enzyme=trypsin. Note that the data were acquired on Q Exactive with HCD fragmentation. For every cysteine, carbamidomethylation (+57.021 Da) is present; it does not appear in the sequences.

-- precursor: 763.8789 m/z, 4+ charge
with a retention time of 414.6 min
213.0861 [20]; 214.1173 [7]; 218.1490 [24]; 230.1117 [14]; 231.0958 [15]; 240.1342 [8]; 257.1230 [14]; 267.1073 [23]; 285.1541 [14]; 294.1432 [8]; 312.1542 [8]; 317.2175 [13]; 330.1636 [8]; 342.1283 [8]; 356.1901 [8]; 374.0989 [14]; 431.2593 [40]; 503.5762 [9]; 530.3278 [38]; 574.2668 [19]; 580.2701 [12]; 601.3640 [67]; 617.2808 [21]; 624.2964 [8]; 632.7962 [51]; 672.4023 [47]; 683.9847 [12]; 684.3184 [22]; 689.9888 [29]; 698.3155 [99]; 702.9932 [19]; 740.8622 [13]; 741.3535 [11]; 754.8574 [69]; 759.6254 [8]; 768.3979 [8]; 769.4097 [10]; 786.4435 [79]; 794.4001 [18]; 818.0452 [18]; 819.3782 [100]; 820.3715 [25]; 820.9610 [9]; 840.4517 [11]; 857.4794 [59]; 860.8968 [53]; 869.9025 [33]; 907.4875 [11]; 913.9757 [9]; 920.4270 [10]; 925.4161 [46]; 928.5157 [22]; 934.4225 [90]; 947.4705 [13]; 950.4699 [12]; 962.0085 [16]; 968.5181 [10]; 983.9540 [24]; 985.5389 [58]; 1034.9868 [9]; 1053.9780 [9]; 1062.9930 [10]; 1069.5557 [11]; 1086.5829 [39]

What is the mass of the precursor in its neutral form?
3051.486 Da, found by subtracting 1.00728 from the m/z and multiplying the difference by 4.

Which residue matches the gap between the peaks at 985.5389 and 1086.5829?
A difference of 101.0440 is observed; it matches threonine (T), residue mass 101.0477.

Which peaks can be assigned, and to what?
* 218.1490 = y2
* 317.2175 = y3
* 431.2593 = y4
* 530.3278 = y5
* 601.3640 = y6
* 672.4023 = y7
* 786.4435 = y8
* 857.4794 = y9
* 928.5157 = y10
* 985.5389 = y11
* 1086.5829 = y12
* 267.1073 = b2
* 632.7962 = b10²⁺
* 698.3155 = b11²⁺
* 754.8574 = b12²⁺
* 503.5762 = b12³⁺
* 819.3782 = b13²⁺
* 869.9025 = b14²⁺
* 580.2701 = b14³⁺
* 934.4225 = b15²⁺
* 983.9540 = b16²⁺
* 689.9888 = b17³⁺
* 1062.9930 = b18²⁺
* 818.0452 = b22³⁺
* 769.4097 = y8-NH3
* 840.4517 = y9-NH3
* 968.5181 = y11-NH3
* 1069.5557 = y12-NH3
* 860.8968 = b14-H2O²⁺
* 925.4161 = b15-H2O²⁺
* 1053.9780 = b18-H2O²⁺
* 759.6254 = p-NH3⁴⁺
* 213.0861 = int. ET-H2O
* 214.1173 = int. VN
* 230.1117 = int. TGA
* 231.0958 = int. ET
* 257.1230 = int. AAN
* 285.1541 = int. AVN
* 312.1542 = int. TEV-H2O
* 330.1636 = int. TEV
* 356.1901 = int. NAAV

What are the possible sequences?
#1 HEQEIERDLNMIETEVTGAANAAVNVAK: 99%

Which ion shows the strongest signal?
m/z 819.3782, ion b13²⁺, the first 13 residues (HEQEIERDLNMIE), charge 2+.